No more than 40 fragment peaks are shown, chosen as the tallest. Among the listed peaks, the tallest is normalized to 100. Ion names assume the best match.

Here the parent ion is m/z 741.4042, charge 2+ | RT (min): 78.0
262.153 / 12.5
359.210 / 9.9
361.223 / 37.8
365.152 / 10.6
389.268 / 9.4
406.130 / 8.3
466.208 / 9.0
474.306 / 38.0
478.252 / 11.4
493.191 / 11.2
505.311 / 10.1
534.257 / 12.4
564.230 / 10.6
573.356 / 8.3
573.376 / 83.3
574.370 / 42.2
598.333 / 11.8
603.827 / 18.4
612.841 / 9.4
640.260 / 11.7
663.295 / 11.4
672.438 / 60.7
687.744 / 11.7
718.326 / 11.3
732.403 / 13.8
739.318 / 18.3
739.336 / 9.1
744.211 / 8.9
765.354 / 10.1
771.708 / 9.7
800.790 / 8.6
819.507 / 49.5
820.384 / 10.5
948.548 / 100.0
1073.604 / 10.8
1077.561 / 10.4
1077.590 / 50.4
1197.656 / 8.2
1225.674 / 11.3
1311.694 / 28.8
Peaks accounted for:
| m/z | ion |
|---|---|
| 262.153 | y2 |
| 361.223 | y3 |
| 474.306 | y4 |
| 573.376 | y5 |
| 672.438 | y6 |
| 819.507 | y7 |
| 948.548 | y8 |
| 1077.590 | y9 |
| 612.841 | y10^2 |
| 1311.694 | y11 |
| 534.257 | b5 |
| 663.295 | b6 |
| 603.827 | y10-H2O^2 |
| 732.403 | p-H2O^2 |
| 493.191 | internal-SFEE |
Candidate sequences:
- AVSFEEFVVLVSR - 0.99
Mods: none | Formula: C69H108N16O20 | Monoisotopic mass: 1480.7926 Da | Precursor mass error: +0.9 ppm | Explained intensity: 65% | Cleavages seen: 10 of 12 | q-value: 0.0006 | Source protein: Protein S100-A12 (S100A12, P79105) | Protein positions: 68-80 | Precursor neutral mass: 1480.794 Da | Termini: one end was not made by the enzyme | Order not shown by the fragments: A1-V2, S12-R13

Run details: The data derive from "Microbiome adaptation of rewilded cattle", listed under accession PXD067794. The biological source of the sample is Bos taurus. Protein digestion was performed with trypsin. Instrument: timsTOF Pro.